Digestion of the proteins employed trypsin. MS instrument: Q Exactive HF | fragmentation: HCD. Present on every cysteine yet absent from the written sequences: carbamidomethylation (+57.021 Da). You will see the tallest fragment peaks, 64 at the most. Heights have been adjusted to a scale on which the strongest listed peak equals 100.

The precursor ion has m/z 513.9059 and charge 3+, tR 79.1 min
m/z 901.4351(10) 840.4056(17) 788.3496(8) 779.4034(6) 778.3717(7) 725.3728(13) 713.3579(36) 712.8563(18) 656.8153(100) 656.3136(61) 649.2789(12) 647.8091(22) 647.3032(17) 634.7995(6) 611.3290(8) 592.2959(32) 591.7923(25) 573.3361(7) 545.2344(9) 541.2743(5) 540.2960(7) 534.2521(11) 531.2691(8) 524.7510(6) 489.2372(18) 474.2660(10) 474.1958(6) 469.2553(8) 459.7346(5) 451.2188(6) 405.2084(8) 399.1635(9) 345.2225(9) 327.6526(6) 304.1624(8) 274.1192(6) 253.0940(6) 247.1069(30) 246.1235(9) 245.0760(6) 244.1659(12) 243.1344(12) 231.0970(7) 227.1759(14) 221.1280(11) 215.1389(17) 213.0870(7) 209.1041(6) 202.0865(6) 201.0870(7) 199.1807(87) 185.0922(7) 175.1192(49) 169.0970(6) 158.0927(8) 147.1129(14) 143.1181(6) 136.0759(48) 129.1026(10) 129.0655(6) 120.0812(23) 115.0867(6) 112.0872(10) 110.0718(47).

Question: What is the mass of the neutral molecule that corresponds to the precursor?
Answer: Neutral mass = 3 × (m/z − 1.00728) = 1538.696 Da.

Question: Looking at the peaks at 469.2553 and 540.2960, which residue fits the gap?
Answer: Gap of 71.0407 observed, consistent with residue mass 71.0371 for alanine (A).

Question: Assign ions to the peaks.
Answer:
y(3) 469.2553
y(4) 540.2960
y(5) 611.3290
y(6) 725.3728
y(7) 840.4056
y(8)^2 489.2372
y(9)^2 524.7510
b(2)-H2O 274.1192
b(4)-H2O 474.1958
b(5)-H2O 545.2344
b(7)-H2O^2 399.1635
Imm-H 110.0718
Imm-R-NH3 112.0872
Imm-F 120.0812
Imm-Y 136.0759

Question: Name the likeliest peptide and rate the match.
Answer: QYAEAHDNAAFRF 0.99

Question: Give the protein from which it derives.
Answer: MARVEL domain-containing protein (C39H7.4, Q18550, Caenorhabditis elegans), residues 379 to 391.

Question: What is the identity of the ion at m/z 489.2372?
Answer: The peak at m/z 489.2372 comes from y(8)^2, that is, the last 8 residues (HDNAAFRF), charge 2+.

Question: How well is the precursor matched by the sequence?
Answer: The m/z should be 513.9040 in theory, so the error is +3.7 ppm.

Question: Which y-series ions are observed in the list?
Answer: y3, y4, y5, y6, y7, y8 and y9.